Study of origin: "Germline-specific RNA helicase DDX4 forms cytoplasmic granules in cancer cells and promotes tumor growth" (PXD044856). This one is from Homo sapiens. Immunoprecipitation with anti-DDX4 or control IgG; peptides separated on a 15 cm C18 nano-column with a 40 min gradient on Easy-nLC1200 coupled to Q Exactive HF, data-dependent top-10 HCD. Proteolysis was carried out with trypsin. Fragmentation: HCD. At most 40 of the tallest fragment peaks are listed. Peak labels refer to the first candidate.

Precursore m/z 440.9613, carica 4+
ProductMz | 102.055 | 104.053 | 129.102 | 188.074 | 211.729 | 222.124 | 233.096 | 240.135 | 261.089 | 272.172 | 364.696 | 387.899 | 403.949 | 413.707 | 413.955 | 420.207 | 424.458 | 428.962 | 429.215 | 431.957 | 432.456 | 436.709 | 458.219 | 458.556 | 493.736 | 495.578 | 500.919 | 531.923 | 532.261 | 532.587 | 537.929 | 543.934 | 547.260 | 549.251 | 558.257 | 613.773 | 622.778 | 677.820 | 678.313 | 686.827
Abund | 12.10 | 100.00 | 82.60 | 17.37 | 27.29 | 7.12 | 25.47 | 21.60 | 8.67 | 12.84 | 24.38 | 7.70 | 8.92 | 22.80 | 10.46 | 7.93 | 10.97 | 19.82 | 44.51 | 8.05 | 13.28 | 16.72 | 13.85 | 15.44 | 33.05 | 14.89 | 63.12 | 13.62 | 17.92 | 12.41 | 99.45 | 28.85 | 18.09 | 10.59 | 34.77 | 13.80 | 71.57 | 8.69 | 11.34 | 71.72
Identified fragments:
  102.055 Imm-E
  104.053 Imm-M
  233.096 a2
  261.089 b2
  272.172 y2
  364.696 y6 2+
  420.207 y7-H2O 2+
  429.215 y7 2+
  436.709 parent-NH3 4+
  458.219 y11 3+
  458.556 y11 3+ 13C
  493.736 y8 2+
  500.919 y12 3+
  543.934 y13 3+
  549.251 y9-H2O 2+
  558.257 y9 2+
  613.773 y10-H2O 2+
  622.778 y10 2+
  677.820 y11-H2O 2+
  678.313 y11-NH3 2+
  686.827 y11 2+
Best match: MEKKEEEENGERPR, probability 0.99
Precursor error: +0.1 ppm
Intensity explained: 59%
Backbone bonds with an ion: 9 of 13
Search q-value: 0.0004